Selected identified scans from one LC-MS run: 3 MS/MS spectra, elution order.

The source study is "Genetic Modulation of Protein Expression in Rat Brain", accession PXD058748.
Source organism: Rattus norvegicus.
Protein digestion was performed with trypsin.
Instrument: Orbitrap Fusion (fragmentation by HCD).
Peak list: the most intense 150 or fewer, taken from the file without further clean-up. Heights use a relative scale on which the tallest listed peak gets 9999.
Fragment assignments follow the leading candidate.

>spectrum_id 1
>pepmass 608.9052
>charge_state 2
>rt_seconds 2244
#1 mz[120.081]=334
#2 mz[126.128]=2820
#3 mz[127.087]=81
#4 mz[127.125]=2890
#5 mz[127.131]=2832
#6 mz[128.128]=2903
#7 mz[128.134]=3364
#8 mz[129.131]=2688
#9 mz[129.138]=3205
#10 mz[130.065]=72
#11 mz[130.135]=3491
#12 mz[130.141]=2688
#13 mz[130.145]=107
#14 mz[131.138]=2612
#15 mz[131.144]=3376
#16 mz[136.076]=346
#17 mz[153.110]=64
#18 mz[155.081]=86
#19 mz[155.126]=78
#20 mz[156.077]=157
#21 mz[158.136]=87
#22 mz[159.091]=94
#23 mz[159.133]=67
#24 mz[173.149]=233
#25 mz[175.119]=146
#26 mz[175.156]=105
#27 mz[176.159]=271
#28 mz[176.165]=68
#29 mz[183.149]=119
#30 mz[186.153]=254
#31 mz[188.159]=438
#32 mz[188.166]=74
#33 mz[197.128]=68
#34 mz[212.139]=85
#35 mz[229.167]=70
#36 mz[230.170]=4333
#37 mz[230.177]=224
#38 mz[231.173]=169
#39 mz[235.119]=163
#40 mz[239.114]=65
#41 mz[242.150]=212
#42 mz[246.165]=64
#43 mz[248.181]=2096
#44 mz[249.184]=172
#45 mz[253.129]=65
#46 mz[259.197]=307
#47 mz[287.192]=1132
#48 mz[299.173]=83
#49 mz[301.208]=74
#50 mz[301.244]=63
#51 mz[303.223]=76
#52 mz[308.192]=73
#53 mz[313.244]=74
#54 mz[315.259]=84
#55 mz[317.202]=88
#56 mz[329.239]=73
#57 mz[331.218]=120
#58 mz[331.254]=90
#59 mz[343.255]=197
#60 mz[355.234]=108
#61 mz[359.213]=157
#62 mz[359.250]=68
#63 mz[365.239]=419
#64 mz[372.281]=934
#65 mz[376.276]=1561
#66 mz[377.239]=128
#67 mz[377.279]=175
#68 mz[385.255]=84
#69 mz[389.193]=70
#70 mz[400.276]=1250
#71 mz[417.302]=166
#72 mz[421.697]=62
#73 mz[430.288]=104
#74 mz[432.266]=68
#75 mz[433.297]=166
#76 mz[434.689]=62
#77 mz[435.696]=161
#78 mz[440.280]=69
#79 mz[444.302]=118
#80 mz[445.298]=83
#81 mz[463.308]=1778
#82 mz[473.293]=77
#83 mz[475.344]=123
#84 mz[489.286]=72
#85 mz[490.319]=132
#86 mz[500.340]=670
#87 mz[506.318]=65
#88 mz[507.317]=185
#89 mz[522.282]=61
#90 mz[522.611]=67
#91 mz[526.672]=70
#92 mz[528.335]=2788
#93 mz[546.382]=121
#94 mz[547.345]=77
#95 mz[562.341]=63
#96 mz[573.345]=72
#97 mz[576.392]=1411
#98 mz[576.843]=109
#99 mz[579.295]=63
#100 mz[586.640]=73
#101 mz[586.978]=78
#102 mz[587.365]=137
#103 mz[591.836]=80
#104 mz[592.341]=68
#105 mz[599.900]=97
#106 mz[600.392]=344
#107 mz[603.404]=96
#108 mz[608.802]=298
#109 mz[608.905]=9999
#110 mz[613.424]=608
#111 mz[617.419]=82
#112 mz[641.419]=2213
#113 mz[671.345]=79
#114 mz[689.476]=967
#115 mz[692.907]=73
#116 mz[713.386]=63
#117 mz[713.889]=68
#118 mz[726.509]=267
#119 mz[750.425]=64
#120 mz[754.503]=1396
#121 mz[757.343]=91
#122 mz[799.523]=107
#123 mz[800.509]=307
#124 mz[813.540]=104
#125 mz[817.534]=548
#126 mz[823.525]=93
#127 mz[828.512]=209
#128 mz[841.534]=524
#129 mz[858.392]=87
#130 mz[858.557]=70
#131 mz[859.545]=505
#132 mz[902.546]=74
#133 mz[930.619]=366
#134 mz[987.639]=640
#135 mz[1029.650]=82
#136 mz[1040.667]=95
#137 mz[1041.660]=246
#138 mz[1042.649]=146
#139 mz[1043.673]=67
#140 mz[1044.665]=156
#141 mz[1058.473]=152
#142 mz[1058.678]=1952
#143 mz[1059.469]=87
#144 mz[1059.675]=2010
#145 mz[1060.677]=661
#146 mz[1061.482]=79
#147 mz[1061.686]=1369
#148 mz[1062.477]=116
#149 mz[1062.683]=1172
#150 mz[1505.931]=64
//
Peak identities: 376.276 [y(1) +K[+229.1629]], 463.308 [y(2) +S], 576.392 [y(3) +L], 689.476 [y(4) +L], 817.534 [y(5) +Q], 930.619 [y(6) +L], 287.192 [b(1) +[+229.1629]-G], 400.276 [b(2) +L], 528.335 [b(3) +Q], 641.419 [b(4) +L], 754.503 [b(5) +L], 841.534 [b(6) +S], 359.250 [y(1)-17], 445.298 [y(2)-18], 799.523 [y(5)-18], 800.509 [y(5)-17], 823.525 [b(6)-18], 259.197 [a(1)], 372.281 [a(2)], 500.340 [a(3)], 613.424 [a(4)], 726.509 [a(5)], 813.540 [a(6)], 599.900 [parent-18^2], 600.392 [parent-17^2], 608.905 [parent^2], 242.150 [internal LQ], 355.234 [internal LQL], 230.170 [tag ion], 126.128 [reporter ion], 127.125 [reporter ion], 127.131 [reporter ion], 128.128 [reporter ion], 128.134 [reporter ion], 129.131 [reporter ion], 129.138 [reporter ion], 130.135 [reporter ion], 130.141 [reporter ion], 130.145 [reporter ion], 131.138 [reporter ion], 131.144 [reporter ion], 231.173 [tag ion M+1], 377.279 [y(1) M+1]
ID: [+229.1629]-GLQLLSK[+229.1629]
Posterior probability: 0.99
Error: +0.2 ppm | Explained intensity: 76% | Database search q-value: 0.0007

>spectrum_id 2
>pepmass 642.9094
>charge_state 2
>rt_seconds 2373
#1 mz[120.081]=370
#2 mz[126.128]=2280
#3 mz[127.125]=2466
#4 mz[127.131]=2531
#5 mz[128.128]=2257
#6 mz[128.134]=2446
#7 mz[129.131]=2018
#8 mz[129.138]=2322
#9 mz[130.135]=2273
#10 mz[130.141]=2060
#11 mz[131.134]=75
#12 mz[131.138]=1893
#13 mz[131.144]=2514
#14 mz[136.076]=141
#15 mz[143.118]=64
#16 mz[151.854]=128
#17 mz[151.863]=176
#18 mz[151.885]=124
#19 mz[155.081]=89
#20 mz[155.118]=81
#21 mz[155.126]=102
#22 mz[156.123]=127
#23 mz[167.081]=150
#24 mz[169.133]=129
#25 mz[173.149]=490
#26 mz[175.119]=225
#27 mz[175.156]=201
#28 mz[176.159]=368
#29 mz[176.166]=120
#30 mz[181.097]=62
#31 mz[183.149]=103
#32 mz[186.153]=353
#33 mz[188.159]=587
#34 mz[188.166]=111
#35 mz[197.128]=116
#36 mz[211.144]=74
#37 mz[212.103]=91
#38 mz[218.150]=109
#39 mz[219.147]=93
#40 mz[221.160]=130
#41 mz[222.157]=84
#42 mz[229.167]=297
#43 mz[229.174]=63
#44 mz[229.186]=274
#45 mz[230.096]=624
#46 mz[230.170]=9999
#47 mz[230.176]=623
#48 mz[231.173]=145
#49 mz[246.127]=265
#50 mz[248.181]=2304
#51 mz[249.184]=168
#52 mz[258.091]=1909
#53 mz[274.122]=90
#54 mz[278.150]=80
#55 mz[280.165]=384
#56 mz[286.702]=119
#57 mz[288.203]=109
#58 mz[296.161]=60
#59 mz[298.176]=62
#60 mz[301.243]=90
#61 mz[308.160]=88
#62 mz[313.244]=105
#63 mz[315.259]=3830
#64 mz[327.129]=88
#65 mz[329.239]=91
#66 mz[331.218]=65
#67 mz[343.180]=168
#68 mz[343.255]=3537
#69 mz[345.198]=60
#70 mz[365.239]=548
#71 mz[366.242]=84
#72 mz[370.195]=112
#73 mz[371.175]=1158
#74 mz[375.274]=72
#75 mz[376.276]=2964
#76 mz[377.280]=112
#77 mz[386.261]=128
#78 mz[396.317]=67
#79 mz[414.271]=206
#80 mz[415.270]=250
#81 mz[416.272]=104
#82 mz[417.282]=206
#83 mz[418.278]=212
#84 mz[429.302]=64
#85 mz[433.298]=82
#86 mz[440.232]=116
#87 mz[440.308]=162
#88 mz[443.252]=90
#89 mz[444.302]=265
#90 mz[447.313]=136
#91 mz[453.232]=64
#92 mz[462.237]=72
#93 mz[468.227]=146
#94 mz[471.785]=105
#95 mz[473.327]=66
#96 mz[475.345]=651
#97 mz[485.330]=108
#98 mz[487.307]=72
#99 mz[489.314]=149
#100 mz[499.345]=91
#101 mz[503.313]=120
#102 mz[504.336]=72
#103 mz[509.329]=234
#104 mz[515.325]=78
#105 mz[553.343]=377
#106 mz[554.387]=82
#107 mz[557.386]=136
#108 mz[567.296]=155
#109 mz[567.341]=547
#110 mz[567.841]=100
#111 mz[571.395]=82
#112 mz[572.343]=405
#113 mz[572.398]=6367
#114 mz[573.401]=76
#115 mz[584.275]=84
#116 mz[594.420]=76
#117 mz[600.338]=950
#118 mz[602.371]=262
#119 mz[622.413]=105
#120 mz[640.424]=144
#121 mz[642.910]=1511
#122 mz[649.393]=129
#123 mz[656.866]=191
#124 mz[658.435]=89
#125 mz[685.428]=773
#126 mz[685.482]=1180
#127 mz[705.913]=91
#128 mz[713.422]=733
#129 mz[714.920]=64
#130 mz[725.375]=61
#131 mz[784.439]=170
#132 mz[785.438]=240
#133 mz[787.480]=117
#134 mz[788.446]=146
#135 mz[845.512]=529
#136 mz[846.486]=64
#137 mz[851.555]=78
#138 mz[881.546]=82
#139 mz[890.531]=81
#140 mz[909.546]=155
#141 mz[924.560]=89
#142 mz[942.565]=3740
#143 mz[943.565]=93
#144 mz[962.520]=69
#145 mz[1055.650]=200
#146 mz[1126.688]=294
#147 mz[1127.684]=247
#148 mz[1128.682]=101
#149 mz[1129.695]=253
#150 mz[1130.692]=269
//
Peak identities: 376.276 [y(1) +K[+229.1629]], 475.345 [y(2) +V], 572.398 [y(3) +P], 685.482 [y(4) +L], 845.512 [y(5) +C[+57.0215]], 942.565 [y(6) +P], 471.785 [y(6)^2], 343.255 [b(1) +[+229.1629]-L], 440.308 [b(2) +P], 600.338 [b(3) +C[+57.0215]], 713.422 [b(4) +L], 909.546 [b(6) +PV], 554.387 [y(3)-18], 315.259 [a(1)], 572.343 [a(3)], 685.428 [a(4)], 881.546 [a(6)], 642.910 [parent^2], 169.133 [internal PV-28], 183.149 [internal LP-28], 197.128 [internal PV], 211.144 [internal LP], 230.096 [internal PC[+57.0215]-28], 246.127 [internal C[+57.0215]L-28], 258.091 [internal PC[+57.0215]], 274.122 [internal C[+57.0215]L], 371.175 [internal PC[+57.0215]L], 468.227 [internal PC[+57.0215]LP], 567.296 [internal PC[+57.0215]LPV], 230.170 [tag ion], 126.128 [reporter ion], 127.125 [reporter ion], 127.131 [reporter ion], 128.128 [reporter ion], 128.134 [reporter ion], 129.131 [reporter ion], 129.138 [reporter ion], 130.135 [reporter ion], 130.141 [reporter ion], 131.134 [reporter ion], 131.138 [reporter ion], 131.144 [reporter ion], 231.173 [tag ion M+1], 377.280 [y(1) M+1], 573.401 [y(3) M+1], 943.565 [y(6) M+1]
ID: [+229.1629]-LPC[+57.0215]LPVK[+229.1629]
Posterior probability: 0.99
Error: +0.1 ppm | Explained intensity: 78% | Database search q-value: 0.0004

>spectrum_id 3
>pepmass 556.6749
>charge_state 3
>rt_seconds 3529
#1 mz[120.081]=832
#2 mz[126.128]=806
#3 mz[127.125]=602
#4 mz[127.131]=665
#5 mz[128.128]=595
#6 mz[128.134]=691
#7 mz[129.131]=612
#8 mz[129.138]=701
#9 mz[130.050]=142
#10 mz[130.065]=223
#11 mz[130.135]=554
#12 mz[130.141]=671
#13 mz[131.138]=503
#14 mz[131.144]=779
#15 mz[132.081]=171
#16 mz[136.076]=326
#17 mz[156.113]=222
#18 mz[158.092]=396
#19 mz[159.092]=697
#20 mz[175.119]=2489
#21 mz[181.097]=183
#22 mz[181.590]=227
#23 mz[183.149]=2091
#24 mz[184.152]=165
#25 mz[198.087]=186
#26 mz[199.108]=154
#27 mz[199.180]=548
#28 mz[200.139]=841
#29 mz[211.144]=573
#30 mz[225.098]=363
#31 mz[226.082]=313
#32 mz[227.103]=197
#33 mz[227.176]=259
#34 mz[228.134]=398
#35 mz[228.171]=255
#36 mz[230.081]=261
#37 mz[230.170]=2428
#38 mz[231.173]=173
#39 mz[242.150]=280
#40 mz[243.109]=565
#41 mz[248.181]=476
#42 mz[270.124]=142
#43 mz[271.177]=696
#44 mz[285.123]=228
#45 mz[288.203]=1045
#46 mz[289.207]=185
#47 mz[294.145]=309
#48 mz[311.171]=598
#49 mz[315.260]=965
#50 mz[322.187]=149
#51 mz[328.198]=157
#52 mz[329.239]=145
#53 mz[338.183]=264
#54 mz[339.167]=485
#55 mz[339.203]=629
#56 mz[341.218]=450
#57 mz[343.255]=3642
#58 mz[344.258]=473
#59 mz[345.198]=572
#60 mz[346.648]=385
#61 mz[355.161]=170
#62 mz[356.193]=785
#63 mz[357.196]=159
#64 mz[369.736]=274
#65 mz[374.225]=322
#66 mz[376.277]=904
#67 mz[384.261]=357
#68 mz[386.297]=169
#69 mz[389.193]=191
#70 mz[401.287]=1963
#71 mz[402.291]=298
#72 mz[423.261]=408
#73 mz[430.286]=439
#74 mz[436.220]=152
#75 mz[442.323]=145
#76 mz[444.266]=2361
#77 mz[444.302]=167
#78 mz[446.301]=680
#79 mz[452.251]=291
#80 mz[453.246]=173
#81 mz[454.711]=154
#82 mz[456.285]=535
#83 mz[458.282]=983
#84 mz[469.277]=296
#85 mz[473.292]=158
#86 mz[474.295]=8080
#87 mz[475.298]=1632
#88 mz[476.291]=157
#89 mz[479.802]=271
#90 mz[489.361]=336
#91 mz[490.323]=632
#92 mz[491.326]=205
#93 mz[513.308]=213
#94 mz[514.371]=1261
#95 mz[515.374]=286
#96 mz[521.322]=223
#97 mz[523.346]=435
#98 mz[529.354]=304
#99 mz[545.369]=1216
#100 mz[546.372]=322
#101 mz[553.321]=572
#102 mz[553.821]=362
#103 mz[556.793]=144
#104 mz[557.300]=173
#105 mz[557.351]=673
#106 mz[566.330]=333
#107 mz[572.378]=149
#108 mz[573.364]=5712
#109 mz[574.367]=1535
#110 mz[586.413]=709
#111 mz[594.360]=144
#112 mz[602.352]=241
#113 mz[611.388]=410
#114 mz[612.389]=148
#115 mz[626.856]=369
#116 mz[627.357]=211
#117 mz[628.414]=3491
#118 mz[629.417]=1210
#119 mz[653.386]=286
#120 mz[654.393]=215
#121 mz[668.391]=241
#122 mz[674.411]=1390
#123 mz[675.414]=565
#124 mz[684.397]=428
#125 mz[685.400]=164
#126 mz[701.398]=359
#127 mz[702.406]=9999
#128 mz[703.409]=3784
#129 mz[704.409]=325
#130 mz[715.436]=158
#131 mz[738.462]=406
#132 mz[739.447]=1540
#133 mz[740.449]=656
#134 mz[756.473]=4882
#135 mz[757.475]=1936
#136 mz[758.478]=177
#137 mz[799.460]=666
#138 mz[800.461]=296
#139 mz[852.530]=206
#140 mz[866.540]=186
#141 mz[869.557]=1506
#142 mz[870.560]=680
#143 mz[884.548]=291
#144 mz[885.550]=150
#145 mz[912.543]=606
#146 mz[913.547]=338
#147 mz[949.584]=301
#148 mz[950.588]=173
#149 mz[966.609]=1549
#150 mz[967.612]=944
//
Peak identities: 175.119 [y(1) +R], 288.203 [y(2) +I], 401.287 [y(3) +L], 514.371 [y(4) +I], 628.414 [y(5) +N], 756.473 [y(6) +Q], 869.557 [y(7) +L], 966.609 [y(8) +P], 343.255 [b(1) +[+229.1629]-L], 474.295 [b(2) +M], 573.364 [b(3) +V], 702.406 [b(4) +E], 799.460 [b(5) +P], 912.543 [b(6) +L], 158.092 [y(1)-17], 271.177 [y(2)-17], 384.261 [y(3)-17], 611.388 [y(5)-17], 739.447 [y(6)-17], 852.530 [y(7)-17], 949.584 [y(8)-17], 456.285 [b(2)-18], 684.397 [b(4)-18], 315.260 [a(1)], 446.301 [a(2)], 545.369 [a(3)], 674.411 [a(4)], 884.548 [a(6)], 183.149 [internal PL-28], 199.108 [internal EP-28], 199.180 [internal IL-28], 200.139 [internal NI-28], 211.144 [internal PL], 227.103 [internal EP], 227.176 [internal IL], 228.134 [internal NI], 242.150 [internal LQ], 243.109 [internal QN], 339.203 [internal PLQ], 341.218 [internal NIL], 356.193 [internal LQN], 453.246 [internal PLQN], 469.277 [internal LQNI], 566.330 [internal PLQNI], 230.170 [tag ion], 126.128 [reporter ion], 127.125 [reporter ion], 127.131 [reporter ion], 128.128 [reporter ion], 128.134 [reporter ion], 129.131 [reporter ion], 129.138 [reporter ion], 130.135 [reporter ion], 130.141 [reporter ion], 131.138 [reporter ion], 131.144 [reporter ion], 184.152 [internal PL-28 M+1], 231.173 [tag ion M+1], 289.207 [y(2) M+1], 344.258 [b(1) M+1], 357.196 [internal LQN M+1], 402.291 [y(3) M+1], 475.298 [b(2) M+1], 515.374 [y(4) M+1], 546.372 [a(3) M+1], 574.367 [b(3) M+1], 612.389 [y(5)-17 M+1], 629.417 [y(5) M+1], 675.414 [a(4) M+1], 685.400 [b(4)-18 M+1], 703.409 [b(4) M+1], 704.409 [b(4) M+2], 740.449 [y(6)-17 M+1], 757.475 [y(6) M+1], 758.478 [y(6) M+2], 800.461 [b(5) M+1], 870.560 [y(7) M+1], 885.550 [a(6) M+1], 913.547 [b(6) M+1], 950.588 [y(8)-17 M+1], 967.612 [y(8) M+1]
ID: [+229.1629]-LMVEPLQNILIR
Posterior probability: 0.99
Error: +1.3 ppm | Explained intensity: 79% | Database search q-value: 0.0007